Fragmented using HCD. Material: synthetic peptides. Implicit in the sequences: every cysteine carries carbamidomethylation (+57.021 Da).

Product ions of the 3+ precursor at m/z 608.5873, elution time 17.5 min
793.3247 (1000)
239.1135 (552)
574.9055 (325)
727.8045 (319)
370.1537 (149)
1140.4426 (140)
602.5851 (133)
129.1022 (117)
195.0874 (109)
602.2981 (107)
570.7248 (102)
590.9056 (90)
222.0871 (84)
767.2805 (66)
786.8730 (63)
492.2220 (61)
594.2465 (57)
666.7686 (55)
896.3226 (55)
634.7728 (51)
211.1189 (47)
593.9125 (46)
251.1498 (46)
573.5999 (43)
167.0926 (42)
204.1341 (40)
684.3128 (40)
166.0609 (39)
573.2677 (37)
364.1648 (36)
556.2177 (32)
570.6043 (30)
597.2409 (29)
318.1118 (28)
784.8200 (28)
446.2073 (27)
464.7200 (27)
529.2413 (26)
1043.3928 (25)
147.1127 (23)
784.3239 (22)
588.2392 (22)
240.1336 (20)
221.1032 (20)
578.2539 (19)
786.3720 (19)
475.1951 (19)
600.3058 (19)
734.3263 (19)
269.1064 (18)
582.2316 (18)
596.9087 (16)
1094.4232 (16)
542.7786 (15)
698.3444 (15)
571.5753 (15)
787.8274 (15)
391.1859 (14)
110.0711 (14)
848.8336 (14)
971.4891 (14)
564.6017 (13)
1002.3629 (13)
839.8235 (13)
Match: THMGEKPFECDQCGK (secure, 99%)
Theoretical neutral mass: 1822.7437 Da
Share of listed intensity explained: 76%
Bond coverage: 12 of 14
Neutral mass: 1822.740 Da
Stretches of unproven order: G4-E5, C10-D11
Identified fragments: 147.1127 is y1; 204.1341 is y2; 364.1648 is y3; 492.2220 is y4; 767.2805 is y6; 896.3226 is y7; 1043.3928 is y8; 1140.4426 is y9; 570.7248 is y9(2+); 634.7728 is y10(2+); 727.8045 is y12(2+); 793.3247 is y13(2+); 574.9055 is y14(3+); 239.1135 is b2; 370.1537 is b3; 556.2177 is b5; 684.3128 is b6; 391.1859 is b7(2+); 464.7200 is b8(2+); 529.2413 is b9(2+); 666.7686 is b11(2+); 129.1022 is y1-H2O; 475.1951 is y4-NH3; 784.3239 is y13-H2O(2+); 221.1032 is b2-H2O; 211.1189 is a2; 602.5851 is precursor-H2O(3+); 269.1064 is internal HM; 318.1118 is internal MGE; 446.2073 is internal MGEK; 110.0711 is imm(H); 784.8200 is y13-H2O(2+)+i